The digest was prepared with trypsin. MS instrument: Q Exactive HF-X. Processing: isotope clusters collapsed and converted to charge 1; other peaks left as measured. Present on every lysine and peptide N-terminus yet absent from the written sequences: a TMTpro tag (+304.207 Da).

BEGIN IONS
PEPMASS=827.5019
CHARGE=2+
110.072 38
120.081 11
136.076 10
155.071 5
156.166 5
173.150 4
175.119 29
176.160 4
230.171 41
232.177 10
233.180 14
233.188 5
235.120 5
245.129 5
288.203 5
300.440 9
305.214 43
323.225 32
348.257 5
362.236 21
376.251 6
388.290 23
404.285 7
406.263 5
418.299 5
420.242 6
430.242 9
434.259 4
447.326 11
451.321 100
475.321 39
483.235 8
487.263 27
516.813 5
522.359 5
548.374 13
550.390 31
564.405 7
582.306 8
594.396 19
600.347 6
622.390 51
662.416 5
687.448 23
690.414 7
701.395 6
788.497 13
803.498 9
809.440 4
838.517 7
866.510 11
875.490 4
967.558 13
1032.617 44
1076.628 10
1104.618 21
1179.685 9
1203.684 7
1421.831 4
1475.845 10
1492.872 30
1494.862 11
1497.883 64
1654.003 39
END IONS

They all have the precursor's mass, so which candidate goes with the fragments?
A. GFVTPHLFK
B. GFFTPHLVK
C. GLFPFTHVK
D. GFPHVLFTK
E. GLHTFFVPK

Answer: C
b and y ions matched in the spectrum: 3 for A, 5 for B, 14 for C, 3 for D and 6 for E.

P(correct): 0.99
Fragment matches: 110.072 imm(H); 120.081 imm(F); 245.129 FP internal; 305.214 intact tag; 362.236 b1; 447.326 a2; 451.321 y1; 475.321 b2; 483.235 PFTH internal; 516.813 y6++; 550.390 y2; 582.306 PFTHV internal; 594.396 a3; 622.390 b3; 687.448 y3; 788.497 y4; 838.517 a5; 866.510 b5; 967.558 b6; 1032.617 y6; 1076.628 a7; 1104.618 b7; 1179.685 y7; 1203.684 b8; 1654.003 prec